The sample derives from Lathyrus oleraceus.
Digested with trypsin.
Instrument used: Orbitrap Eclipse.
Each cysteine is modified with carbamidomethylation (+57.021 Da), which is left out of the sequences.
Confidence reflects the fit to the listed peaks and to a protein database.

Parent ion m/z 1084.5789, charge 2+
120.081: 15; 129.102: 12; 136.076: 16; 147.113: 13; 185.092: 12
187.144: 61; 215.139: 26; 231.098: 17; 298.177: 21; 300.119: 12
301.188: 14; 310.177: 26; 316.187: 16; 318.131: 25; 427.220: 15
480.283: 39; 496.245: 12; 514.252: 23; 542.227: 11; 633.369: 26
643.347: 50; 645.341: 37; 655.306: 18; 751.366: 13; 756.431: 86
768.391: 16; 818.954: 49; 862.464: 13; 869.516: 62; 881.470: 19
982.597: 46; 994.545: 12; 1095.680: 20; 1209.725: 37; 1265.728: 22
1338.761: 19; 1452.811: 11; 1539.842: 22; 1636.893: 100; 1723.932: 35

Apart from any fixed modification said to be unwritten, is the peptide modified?
No reportable modification.

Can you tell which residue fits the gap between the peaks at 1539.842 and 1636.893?
The match is proline (P): gap 97.051, residue mass 97.053.

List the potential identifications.
#1 TLTESPSNENLLILYGLYK [99%]

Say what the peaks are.
147.113 is y1; 310.177 is y2; 480.283 is y4; 643.347 is y5; 756.431 is y6; 869.516 is y7; 982.597 is y8; 1095.680 is y9; 1209.725 is y10; 1338.761 is y11; 1452.811 is y12; 1539.842 is y13; 1636.893 is y14; 818.954 is y14^2+; 1723.932 is y15; 862.464 is y15^2+; 215.139 is b2; 316.187 is b3; 129.102 is y1-H2O; 298.177 is b3-H2O; 427.220 is b4-H2O; 514.252 is b5-H2O; 187.144 is a2; 185.092 is internal-SP; 231.098 is internal-TE; 300.119 is internal-TES-H2O; 318.131 is internal-TES; 655.306 is internal-PSNENL; 136.076 is immonium Y

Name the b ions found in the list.
b2 and b3.